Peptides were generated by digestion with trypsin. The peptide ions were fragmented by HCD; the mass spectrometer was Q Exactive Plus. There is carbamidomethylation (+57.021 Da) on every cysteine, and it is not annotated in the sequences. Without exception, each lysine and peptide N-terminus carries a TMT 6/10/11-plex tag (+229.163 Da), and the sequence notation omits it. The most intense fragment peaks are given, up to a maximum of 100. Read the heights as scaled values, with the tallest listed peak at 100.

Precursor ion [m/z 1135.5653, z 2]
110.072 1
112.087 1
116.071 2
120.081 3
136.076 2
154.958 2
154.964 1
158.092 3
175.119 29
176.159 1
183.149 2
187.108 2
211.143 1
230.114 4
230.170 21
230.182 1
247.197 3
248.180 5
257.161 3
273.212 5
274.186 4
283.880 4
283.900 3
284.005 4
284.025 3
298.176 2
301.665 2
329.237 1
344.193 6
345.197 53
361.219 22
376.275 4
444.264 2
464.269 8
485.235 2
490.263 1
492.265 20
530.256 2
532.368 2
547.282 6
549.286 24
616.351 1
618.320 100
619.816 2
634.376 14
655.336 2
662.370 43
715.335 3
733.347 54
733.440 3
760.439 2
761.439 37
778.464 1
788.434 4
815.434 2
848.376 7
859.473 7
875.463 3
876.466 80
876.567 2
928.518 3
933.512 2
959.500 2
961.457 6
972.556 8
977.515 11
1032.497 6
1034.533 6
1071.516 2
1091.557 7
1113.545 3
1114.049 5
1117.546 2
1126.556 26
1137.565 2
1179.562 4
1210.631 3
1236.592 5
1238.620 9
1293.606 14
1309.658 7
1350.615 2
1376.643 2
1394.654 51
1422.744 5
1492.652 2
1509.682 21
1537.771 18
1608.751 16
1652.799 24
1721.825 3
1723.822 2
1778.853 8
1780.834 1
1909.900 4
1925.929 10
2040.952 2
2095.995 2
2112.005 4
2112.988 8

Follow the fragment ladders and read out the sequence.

Charge 2+ and m/z 1135.5653 put the neutral mass of the precursor at 2269.116 Da.

y ions in order from the C-terminus, measured from water plus a proton (19.018):
y1 175.119: +156.101 = R
y2 274.186: +99.067 = V
y3 361.219: +87.033 = S
y4 490.263: +129.044 = E
y5 547.282: +57.019 = G
y6 618.320: +71.038 = A
y7 733.347: +115.027 = D
y8 848.376: +115.029 = D
y9 961.457: +113.081 = L/I
y10 1032.497: +71.040 = A
y11 1179.562: +147.065 = F
y12 1236.592: +57.030 = G
y13 1293.606: +57.014 = G
y14 1394.654: +101.048 = T
y15 1509.682: +115.028 = D
y16 1608.751: +99.069 = V
y17 1721.825: +113.074 = L/I
y18 1778.853: +57.028 = G
y19 1925.929: +147.076 = F
Delta mass, final y ion to intact peptide (MH+): 344.19 = D with the terminal +229.16

b-ion ladder, read starting at the N-terminus, from a single proton (1.007):
b1 345.197: +344.190 = D with the terminal +229.16
b2 492.265: +147.068 = F
b3 549.286: +57.021 = G
b4 662.370: +113.084 = L/I
b5 761.439: +99.069 = V
b6 876.466: +115.027 = D
b7 977.515: +101.049 = T
b8 1034.533: +57.018 = G
b9 1091.557: +57.024 = G
b10 1238.620: +147.063 = F
b11 1309.658: +71.038 = A
b12 1422.744: +113.086 = L/I
b13 1537.771: +115.027 = D
b14 1652.799: +115.028 = D
b15 1723.822: +71.023 = A
b? 1909.900: +186.078 = a gap (could be W, or A + D, or E + G, in either order)
b? 2095.995: +186.095 = a gap (could be W, or S + V, in either order)
From the last b ion to the whole peptide (MH+, less water): 156.12 = R

The assignment is DFGLVDTGGFALDDAGESVR, and calculation gives its mass as 2269.107 Da. These steps cannot tell L from I.

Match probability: 0.99
Matched peaks: 175.119 = y1+, 274.186 = y2+, 361.219 = y3+, 490.263 = y4+, 547.282 = y5+, 618.320 = y6+, 733.347 = y7+, 848.376 = y8+, 961.457 = y9+, 1032.497 = y10+, 1179.562 = y11+, 1236.592 = y12+, 1293.606 = y13+, 1394.654 = y14+, 1509.682 = y15+, 1608.751 = y16+, 1721.825 = y17+, 1778.853 = y18+, 1925.929 = y19+, 345.197 = b1+, 492.265 = b2+, 549.286 = b3+, 662.370 = b4+, 761.439 = b5+, 876.466 = b6+, 977.515 = b7+, 1034.533 = b8+, 1091.557 = b9+, 1238.620 = b10+, 1309.658 = b11+, 1422.744 = b12+, 1537.771 = b13+, 1652.799 = b14+, 1723.822 = b15+, 1909.900 = b17+, 2095.995 = b19+, 158.092 = y1-NH3+, 257.161 = y2-NH3+, 344.193 = y3-NH3+, 530.256 = y5-NH3+, 715.335 = y7-H2O+, 1376.643 = y14-H2O+, 1492.652 = y15-NH3+, 959.500 = b7-H2O+, 464.269 = a2+, 634.376 = a4+, 733.440 = a5+, 1210.631 = a10+, 1126.556 = parent-H2O++, 187.108 = int SV, 112.087 = Imm-R-NH3, 120.081 = Imm-F, 230.170 = cleaved tag